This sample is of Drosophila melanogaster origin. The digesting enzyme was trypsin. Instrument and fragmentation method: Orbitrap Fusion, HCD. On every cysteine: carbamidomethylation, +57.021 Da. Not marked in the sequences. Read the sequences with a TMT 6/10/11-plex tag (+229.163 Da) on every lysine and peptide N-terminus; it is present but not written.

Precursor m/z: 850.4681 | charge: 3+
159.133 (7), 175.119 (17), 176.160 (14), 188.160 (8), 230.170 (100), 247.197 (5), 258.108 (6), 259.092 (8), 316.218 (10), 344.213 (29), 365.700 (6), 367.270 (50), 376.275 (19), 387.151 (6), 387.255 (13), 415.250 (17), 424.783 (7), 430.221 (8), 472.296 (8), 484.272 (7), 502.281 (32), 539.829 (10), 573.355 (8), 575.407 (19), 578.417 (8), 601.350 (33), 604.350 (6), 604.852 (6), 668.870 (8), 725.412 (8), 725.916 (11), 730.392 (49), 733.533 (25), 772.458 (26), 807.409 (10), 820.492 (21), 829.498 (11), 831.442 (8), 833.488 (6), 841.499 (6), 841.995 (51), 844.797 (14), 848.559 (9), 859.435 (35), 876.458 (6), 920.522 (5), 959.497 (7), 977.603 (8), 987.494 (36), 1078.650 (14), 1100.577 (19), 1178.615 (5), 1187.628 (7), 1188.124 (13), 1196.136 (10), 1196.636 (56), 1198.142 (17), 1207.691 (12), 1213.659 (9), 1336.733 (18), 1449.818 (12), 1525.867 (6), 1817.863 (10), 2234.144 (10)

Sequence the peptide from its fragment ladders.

The neutral mass is 2548.382 Da for the 3+ precursor at m/z 850.4681.

Series: y; read from: C-terminus; start: water plus a proton (19.018):
y1 376.275: +357.257 = K(+229.16)
y2 733.533: +357.258 = K(+229.16)
y3 848.559: +115.026 = D
y4 977.603: +129.044 = E
y5 1078.650: +101.047 = T
y6 1207.691: +129.041 = E
y7 1336.733: +129.042 = E
y8 1449.818: +113.085 = L/I
Last y -> MH+ (whole peptide): 1099.57 = an unresolved gap

In the b series, reading runs from the N-terminus and begins at a proton (1.007):
b1 344.213: +343.206 = N with the terminal +229.16
b2 415.250: +71.037 = A
b3 502.281: +87.031 = S
b4 601.350: +99.069 = V
b5 730.392: +129.042 = E
b6 859.435: +129.043 = E
b7 987.494: +128.059 = Q
b8 1100.577: +113.083 = L/I
b9 1213.659: +113.082 = L/I

The spectrum is assigned to NASVEEQLLEETEDKK, calculated mass 2548.384 Da. Telling L from I takes more than these masses.

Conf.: firm, 99%
Identified fragments:
mz,ion
230.170,tag ion
258.108,int. EQ
259.092,int. EE
316.218,a1
344.213,b1
367.270,y2++
376.275,y1
387.151,int. EEQ
387.255,a2
415.250,b2
424.783,y3++
484.272,b3-H2O
502.281,b3
539.829,y5++
573.355,a4
601.350,b4
604.350,y6++
604.852,y6++ isotope
668.870,y7++
725.412,y8++
725.916,y8++ isotope
730.392,b5
733.533,y2
831.442,a6
844.797,parent-NH3+++
848.559,y3
859.435,b6
959.497,a7
977.603,y4
987.494,b7
1078.650,y5
1100.577,b8
1196.636,b9-NH3
1207.691,y6
1213.659,b9
1336.733,y7
1449.818,y8